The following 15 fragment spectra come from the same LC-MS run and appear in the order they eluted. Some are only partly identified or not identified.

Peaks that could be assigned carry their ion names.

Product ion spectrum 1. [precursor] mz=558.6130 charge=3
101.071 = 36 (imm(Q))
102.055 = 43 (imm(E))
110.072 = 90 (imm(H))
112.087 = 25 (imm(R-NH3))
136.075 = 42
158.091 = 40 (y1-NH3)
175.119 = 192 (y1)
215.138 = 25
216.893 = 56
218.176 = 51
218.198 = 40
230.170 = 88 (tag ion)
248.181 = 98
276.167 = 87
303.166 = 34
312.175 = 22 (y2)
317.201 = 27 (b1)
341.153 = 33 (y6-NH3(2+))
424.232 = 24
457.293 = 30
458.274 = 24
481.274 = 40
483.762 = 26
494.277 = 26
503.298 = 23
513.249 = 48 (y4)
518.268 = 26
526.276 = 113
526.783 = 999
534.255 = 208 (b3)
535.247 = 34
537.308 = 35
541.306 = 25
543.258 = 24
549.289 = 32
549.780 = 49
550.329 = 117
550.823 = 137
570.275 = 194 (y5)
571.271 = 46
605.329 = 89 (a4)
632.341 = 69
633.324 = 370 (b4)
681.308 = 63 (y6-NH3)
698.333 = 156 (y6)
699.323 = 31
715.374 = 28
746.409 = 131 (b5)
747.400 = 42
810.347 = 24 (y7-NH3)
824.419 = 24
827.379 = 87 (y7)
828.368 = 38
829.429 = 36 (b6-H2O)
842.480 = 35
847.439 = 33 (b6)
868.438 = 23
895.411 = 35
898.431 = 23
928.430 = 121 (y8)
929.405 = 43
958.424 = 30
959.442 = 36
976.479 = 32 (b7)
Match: [+229.1629]-SC[+57.0215]GVLTEQGSNHR - 0.99
Modified residues: a TMT 6/10/11-plex tag on the N-terminus and carbamidomethylation on C2
Calculated mass: 1672.8154 Da
Cleavage: one end was not made by the enzyme
Order taken from the database: C2-G3, S10-N11

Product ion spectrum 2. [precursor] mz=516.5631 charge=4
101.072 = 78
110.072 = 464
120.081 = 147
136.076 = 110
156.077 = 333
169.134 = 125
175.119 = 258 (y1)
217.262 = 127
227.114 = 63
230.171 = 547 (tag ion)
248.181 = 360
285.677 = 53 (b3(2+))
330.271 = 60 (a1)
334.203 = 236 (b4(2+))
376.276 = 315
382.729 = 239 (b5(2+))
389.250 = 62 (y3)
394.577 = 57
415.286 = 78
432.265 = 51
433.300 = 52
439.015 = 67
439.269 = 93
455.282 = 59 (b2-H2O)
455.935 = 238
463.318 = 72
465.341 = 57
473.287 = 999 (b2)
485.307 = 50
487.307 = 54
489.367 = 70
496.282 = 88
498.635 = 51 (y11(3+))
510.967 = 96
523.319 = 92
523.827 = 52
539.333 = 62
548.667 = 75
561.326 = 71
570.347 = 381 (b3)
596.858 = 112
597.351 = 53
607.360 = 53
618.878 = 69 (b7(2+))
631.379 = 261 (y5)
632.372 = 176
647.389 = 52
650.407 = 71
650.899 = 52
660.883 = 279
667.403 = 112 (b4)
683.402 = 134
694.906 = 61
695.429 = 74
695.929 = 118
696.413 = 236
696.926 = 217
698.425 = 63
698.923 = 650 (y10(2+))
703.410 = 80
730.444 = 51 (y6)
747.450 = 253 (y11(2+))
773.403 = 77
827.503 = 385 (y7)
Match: K[+229.1629]DPPPK[+229.1629]DPVIETIR - 0.95
Modified residues: a TMT 6/10/11-plex tag on K1 and a TMT 6/10/11-plex tag on K6
Calculated mass: 2062.2192 Da
Order taken from the database: K1-D2, K6-D7, I10-E11, T12-I13

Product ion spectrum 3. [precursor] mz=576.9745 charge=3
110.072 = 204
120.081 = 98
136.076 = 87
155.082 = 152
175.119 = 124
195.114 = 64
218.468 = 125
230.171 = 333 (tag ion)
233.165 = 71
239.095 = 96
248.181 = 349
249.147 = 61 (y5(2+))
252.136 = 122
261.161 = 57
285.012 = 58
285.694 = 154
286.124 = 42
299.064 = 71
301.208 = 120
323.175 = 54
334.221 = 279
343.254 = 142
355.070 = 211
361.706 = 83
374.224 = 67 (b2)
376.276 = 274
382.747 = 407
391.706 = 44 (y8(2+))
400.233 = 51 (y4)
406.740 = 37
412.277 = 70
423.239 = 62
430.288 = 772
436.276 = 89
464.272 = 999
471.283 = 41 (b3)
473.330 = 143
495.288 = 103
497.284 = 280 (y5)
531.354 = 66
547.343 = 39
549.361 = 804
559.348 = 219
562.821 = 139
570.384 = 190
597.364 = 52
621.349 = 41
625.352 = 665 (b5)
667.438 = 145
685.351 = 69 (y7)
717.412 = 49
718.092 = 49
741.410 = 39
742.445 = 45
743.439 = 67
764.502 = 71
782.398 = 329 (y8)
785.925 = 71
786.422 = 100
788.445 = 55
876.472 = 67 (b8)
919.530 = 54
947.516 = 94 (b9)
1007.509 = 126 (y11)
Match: [+229.1629]-SGPPGPPGAPGMPPGGR[+14.0157] - 0.25

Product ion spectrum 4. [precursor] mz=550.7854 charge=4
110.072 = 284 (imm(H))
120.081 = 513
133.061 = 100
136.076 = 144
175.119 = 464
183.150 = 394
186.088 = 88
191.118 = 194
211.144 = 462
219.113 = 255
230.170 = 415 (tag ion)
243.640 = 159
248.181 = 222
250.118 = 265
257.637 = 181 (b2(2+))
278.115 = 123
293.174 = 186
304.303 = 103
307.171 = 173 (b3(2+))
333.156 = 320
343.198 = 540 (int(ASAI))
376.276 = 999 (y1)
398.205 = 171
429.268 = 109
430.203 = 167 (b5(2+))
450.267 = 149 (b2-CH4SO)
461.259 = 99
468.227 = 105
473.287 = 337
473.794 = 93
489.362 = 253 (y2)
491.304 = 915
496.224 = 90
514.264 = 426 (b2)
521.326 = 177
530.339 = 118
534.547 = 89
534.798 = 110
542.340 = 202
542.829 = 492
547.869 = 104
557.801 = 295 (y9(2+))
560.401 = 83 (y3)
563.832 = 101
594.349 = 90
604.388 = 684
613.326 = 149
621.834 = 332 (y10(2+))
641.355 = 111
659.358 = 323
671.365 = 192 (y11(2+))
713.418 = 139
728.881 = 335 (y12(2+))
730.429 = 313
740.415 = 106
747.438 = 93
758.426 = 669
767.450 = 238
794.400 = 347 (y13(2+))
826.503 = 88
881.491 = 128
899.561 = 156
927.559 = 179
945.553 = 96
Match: [+229.1629]-M[+15.9949]HVMDVQGSTEASAIK[+229.1629] with a sodium ion in place of a proton (+21.982 Da); the site is not settled - 0.85

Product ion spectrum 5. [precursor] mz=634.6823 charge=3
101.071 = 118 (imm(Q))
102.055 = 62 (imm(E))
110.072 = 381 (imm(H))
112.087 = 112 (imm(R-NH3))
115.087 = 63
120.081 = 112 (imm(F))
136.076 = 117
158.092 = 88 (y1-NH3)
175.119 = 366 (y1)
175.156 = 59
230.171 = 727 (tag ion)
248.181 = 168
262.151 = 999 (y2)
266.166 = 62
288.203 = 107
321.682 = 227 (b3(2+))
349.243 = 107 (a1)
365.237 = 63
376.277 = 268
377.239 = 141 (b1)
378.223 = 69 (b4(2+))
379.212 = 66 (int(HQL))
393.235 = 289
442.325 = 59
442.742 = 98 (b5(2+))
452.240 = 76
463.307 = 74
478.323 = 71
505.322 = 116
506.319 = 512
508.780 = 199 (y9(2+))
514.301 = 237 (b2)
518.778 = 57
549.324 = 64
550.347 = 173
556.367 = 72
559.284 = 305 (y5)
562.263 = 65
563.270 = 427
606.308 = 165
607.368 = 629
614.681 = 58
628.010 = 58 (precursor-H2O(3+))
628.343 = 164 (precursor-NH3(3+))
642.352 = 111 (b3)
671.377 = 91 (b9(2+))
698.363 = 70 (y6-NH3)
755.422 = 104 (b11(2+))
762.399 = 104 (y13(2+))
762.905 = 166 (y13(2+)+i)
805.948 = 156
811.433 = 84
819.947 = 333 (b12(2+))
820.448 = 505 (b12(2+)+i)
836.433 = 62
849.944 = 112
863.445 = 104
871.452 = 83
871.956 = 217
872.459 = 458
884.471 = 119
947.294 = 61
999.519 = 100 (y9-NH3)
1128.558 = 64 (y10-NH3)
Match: [+229.1629]-FHQLESTLRPAESR with an M+2 precursor - 0.99
Modified residues: a TMT 6/10/11-plex tag on the N-terminus
Calculated mass: 1899.0165 Da
Order taken from the database: S6-R9, P10-A11

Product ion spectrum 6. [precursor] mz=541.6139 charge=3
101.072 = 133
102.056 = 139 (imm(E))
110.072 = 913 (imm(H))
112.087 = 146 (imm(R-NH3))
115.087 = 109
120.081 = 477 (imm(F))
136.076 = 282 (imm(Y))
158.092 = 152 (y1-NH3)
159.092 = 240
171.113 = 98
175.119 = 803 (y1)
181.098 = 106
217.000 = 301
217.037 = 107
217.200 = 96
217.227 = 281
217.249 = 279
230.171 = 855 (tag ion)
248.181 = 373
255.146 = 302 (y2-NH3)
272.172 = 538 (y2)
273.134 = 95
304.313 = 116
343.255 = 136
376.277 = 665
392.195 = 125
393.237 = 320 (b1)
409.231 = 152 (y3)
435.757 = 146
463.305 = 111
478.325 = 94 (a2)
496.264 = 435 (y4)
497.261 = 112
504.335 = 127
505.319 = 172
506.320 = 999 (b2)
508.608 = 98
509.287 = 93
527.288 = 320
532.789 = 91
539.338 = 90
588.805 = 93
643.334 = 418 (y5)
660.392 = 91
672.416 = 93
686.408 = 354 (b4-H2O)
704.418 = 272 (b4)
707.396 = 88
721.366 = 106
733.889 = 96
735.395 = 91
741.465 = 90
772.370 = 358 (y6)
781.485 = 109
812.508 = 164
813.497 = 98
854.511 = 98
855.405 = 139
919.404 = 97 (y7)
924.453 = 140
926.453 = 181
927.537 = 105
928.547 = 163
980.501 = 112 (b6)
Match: [+229.1629]-YLPTM[+15.9949]EFSHPR - 0.99
Modified residues: a TMT 6/10/11-plex tag on the N-terminus and oxidation on M5
Calculated mass: 1621.8126 Da
Cleavage: one end was not made by the enzyme
Order taken from the database: P3-T4

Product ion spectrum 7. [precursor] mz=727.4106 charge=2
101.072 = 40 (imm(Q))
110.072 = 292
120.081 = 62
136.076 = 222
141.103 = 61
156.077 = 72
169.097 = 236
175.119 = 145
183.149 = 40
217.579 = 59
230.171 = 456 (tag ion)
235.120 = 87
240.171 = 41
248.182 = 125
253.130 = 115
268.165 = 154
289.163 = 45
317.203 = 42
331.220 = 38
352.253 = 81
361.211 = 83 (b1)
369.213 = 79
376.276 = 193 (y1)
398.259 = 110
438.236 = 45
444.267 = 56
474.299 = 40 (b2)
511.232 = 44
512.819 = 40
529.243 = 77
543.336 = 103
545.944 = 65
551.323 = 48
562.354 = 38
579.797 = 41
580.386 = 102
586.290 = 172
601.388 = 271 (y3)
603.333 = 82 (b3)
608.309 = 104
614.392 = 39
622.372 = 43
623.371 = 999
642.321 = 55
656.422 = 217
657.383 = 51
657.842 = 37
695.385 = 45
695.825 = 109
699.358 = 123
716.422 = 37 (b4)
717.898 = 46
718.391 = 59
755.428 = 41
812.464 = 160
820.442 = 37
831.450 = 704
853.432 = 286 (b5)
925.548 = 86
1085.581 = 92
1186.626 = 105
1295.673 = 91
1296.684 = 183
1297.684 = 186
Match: [+229.1629]-MLEIDPQK[+229.1629] with a sodium ion in place of a proton (+21.982 Da); the site is not settled - 0.40

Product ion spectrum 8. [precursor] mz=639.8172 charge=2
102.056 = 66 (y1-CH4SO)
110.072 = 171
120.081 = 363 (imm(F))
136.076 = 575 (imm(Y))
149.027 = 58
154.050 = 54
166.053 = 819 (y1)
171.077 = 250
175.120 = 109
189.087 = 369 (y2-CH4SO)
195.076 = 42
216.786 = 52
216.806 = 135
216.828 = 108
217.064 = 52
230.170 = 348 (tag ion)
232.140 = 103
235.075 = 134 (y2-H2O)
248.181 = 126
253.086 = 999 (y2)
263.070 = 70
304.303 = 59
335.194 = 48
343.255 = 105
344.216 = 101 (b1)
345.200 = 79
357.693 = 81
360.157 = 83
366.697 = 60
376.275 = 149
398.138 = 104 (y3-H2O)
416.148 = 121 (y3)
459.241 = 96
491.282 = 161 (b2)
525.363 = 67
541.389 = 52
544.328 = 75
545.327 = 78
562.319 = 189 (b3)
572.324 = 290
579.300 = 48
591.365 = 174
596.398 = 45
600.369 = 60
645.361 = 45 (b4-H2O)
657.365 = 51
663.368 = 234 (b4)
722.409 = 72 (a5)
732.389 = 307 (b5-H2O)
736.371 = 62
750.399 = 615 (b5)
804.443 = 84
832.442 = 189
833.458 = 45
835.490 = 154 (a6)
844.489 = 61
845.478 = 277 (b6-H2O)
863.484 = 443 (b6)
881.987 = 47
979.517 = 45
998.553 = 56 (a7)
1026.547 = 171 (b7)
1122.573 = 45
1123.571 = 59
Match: [+229.1629]-NFATSLYSM[+15.9949] - 0.99
Modified residues: a TMT 6/10/11-plex tag on the N-terminus and oxidation on M9
Calculated mass: 1277.6165 Da
Cleavage: one end was not made by the enzyme
Order taken from the database: none

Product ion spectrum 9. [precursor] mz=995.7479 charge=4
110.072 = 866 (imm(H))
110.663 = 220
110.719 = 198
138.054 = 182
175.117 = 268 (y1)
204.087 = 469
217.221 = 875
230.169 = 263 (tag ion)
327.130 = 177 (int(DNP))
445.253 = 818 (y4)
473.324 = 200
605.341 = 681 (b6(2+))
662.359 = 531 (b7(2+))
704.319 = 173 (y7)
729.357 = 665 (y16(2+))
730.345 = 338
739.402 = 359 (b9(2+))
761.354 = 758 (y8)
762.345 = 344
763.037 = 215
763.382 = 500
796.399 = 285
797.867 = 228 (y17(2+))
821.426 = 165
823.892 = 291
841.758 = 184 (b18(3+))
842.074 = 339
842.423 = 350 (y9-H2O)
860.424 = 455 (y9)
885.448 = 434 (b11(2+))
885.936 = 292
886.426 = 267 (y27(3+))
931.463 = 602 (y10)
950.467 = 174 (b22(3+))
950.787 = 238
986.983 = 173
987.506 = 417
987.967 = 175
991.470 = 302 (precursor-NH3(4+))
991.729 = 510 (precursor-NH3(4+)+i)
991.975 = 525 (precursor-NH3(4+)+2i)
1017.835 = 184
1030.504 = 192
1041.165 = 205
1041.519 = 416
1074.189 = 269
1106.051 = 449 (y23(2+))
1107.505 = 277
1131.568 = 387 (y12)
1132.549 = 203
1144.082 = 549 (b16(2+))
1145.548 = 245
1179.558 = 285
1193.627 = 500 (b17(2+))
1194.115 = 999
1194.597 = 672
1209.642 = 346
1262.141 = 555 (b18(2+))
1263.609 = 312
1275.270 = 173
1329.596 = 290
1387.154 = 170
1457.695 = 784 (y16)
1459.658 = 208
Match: [+229.1629]-K[+229.1629]C[+57.0215]FSIDNPGYEPEVVAVHPGGDTVAVGGSDGNVR plus a sodium ion in place of a proton (+21.982 Da), site not determined - 0.40

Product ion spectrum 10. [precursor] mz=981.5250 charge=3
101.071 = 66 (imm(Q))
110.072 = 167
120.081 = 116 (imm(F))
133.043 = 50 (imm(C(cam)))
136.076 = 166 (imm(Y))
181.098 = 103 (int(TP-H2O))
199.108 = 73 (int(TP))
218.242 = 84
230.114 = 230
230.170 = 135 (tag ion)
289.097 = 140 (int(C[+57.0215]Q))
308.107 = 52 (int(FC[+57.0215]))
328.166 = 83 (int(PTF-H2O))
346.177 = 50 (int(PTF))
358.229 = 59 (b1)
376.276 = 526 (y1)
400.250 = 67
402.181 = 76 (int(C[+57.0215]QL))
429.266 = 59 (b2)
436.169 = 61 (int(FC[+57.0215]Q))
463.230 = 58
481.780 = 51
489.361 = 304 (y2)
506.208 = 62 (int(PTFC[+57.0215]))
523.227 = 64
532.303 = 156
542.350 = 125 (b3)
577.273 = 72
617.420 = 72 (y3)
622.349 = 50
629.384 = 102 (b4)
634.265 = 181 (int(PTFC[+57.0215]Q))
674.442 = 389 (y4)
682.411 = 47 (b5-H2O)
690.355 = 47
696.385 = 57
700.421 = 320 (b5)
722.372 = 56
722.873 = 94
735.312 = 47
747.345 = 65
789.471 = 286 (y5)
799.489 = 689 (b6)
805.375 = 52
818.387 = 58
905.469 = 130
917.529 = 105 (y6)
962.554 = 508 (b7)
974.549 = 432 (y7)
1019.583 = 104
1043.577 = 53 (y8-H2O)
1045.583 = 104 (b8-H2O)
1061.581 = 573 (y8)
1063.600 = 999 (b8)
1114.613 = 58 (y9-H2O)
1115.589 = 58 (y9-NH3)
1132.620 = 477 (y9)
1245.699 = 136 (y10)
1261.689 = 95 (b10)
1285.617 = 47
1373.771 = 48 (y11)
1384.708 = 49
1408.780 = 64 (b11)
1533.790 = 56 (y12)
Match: [+229.1629]-QALSAVYTPTFC[+57.0215]QLASGQDGQLK[+229.1629] with an M+1 precursor - 0.99
Modified residues: a TMT 6/10/11-plex tag on the N-terminus, carbamidomethylation on C12 and a TMT 6/10/11-plex tag on K23
Calculated mass: 2940.5421 Da
Order taken from the database: P9-T10

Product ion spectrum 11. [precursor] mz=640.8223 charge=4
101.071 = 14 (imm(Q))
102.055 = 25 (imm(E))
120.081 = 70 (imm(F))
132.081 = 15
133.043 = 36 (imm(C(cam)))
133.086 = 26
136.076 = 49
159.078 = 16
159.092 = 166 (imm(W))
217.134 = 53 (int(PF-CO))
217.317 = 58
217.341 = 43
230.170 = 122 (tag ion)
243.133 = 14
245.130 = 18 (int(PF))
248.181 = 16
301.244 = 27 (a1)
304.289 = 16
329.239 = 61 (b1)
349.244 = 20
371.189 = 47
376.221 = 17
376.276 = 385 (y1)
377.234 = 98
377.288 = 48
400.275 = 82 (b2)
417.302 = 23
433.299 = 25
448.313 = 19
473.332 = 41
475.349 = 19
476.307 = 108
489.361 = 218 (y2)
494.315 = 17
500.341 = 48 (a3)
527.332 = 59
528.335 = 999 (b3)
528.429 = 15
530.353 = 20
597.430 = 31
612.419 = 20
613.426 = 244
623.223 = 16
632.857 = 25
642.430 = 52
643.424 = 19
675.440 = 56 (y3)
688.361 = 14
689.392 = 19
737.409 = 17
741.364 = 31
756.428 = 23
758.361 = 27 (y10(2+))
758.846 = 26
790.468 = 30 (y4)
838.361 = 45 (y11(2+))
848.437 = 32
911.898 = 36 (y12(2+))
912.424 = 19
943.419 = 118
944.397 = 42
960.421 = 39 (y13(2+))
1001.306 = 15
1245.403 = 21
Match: [+229.1629]-VAQIPFC[+57.0215]GEIDC[+57.0215]EDWIK[+229.1629] with a sodium ion in place of a proton (+21.982 Da) (unlocalised) - 0.90

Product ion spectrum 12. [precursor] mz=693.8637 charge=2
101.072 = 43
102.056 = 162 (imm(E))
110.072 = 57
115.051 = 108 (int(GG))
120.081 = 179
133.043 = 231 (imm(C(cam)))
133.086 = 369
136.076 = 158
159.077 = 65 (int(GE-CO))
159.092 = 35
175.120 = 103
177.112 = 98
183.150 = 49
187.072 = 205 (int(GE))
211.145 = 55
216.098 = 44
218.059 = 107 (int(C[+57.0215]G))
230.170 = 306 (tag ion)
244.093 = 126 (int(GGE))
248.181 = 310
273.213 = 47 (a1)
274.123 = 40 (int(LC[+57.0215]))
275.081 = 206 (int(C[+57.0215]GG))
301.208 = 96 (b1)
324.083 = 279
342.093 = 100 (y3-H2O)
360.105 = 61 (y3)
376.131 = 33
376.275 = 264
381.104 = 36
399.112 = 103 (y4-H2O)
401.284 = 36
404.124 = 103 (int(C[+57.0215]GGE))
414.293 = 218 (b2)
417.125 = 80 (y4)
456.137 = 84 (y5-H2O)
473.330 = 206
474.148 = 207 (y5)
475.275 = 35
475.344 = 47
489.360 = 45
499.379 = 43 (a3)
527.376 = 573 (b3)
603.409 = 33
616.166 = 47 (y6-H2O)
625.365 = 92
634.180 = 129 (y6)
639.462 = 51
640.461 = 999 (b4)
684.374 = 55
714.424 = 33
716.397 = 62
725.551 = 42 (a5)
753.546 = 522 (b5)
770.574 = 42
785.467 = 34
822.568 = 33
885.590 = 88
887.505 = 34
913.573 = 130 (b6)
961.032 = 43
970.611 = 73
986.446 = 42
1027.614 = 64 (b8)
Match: [+229.1629]-ALLLLC[+57.0215]GGED[-18.0106]D - 0.30; [+229.1629]-ALLLLC[+57.0215]GGEDD[-18.0106] - 0.30; [+229.1629]-ALLLLC[+57.0215]GGE[-18.0106]DD - 0.25
The doubt is over which residue is modified.

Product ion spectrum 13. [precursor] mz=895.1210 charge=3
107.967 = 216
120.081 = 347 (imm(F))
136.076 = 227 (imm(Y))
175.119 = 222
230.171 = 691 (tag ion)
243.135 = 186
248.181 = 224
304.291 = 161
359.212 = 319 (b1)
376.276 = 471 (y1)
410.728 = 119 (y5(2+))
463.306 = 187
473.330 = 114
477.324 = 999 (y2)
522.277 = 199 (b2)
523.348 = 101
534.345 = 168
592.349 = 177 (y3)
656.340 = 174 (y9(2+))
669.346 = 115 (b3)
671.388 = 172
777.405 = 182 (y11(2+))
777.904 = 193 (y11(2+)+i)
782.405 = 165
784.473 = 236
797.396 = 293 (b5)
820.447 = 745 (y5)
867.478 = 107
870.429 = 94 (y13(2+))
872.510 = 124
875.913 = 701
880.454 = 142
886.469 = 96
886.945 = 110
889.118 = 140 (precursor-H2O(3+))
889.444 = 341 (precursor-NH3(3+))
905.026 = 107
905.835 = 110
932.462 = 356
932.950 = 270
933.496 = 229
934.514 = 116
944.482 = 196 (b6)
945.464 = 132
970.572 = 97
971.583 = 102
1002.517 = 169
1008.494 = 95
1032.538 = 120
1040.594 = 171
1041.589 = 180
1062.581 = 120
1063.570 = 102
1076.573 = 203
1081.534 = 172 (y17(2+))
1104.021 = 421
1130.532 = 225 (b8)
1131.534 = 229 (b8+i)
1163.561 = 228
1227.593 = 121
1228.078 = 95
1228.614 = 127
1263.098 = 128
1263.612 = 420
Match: [+229.1629]-EYFGAFGEIENIELPMDTK[+229.1629] and a sodium ion in place of a proton (+21.982 Da), position not fixed by the fragments - 0.90

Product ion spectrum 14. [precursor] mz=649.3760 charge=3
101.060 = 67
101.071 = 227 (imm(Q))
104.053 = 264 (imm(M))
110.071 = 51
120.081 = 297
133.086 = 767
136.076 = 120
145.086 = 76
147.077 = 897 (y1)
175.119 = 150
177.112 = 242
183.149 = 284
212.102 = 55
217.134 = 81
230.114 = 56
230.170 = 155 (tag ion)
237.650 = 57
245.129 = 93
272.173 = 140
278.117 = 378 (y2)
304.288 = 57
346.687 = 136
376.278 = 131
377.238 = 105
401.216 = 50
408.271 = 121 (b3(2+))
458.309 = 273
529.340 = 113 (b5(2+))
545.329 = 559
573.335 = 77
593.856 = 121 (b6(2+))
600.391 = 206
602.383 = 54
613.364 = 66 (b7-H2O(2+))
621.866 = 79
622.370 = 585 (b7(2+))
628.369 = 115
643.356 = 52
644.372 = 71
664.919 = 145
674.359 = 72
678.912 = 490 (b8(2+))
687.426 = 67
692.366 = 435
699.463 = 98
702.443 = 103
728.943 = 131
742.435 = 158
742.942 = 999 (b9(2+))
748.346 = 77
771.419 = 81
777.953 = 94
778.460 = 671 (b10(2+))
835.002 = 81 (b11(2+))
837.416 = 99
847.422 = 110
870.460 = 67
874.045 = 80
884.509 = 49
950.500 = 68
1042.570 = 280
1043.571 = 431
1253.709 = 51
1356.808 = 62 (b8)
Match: [+229.1629]-LK[+229.1629]DLEEGIQALMQ - 0.99
Modified residues: a TMT 6/10/11-plex tag on the N-terminus and a TMT 6/10/11-plex tag on K2
Calculated mass: 1945.0960 Da
Cleavage: one end was not made by the enzyme
Order taken from the database: L1-D3, L4-E5

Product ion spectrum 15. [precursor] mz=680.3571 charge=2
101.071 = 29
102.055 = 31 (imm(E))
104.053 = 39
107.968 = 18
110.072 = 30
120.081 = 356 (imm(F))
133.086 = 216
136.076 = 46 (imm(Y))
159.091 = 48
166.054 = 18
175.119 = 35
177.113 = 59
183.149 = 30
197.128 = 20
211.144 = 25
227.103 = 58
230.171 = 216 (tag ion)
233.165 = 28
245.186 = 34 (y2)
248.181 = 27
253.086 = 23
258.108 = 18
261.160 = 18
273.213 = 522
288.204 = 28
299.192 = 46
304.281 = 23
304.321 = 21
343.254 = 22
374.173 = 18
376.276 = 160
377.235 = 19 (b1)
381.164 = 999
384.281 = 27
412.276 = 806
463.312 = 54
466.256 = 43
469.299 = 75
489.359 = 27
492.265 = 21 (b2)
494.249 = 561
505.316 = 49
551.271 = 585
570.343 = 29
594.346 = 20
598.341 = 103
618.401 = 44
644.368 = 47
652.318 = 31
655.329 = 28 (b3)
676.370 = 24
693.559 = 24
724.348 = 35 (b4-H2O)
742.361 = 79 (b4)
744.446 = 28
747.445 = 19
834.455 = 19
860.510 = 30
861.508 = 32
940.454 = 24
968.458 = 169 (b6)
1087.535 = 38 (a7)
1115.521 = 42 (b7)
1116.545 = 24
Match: [+229.1629]-FDYSPEFLL - 0.70

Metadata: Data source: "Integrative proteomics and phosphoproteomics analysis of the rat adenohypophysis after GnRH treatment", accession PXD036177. Derived from Rattus norvegicus. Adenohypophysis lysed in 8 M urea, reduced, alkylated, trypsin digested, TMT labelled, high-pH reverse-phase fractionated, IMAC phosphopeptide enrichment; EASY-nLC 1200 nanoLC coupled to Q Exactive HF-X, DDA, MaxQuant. Sample conditions: material: adenohypophysis; multiplexed conditions: negative control and GnRH (gonadorelin) treated. The digest was prepared with trypsin. Acquired with HCD fragmentation.